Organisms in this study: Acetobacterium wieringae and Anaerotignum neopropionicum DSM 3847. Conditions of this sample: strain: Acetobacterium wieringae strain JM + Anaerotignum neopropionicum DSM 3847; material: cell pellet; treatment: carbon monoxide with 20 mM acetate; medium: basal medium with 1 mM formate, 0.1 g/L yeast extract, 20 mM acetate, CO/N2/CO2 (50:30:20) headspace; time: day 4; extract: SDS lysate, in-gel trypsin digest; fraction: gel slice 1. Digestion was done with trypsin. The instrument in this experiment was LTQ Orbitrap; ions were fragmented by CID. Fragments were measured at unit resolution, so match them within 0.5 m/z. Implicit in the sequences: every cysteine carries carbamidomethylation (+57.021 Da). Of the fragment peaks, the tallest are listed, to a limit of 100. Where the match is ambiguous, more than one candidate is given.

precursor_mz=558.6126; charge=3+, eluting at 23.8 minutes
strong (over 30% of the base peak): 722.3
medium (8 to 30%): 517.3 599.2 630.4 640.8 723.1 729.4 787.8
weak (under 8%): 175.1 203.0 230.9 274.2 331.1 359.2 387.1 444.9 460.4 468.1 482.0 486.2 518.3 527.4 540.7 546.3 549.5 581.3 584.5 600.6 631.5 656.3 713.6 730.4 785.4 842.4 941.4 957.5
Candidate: VMYLNTTANKFEDK
Est. probability: 0.90
Other possibilities: nothing close
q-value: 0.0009; Protein match: Clostridial hydrophobic W (FXB42_07820, A0A5D0WNU2); Residues: 519-532; Species: Acetobacterium wieringae; Measured neutral mass: 1672.816 Da; Order not fixed by the main ion series: M2-Y3, N5-K14
Explained peaks:
722.3  b6 or y12^2
787.8  y13^2
640.8  y11^2
203.0  a2
713.6  y12-H2O^2
584.5  y10^2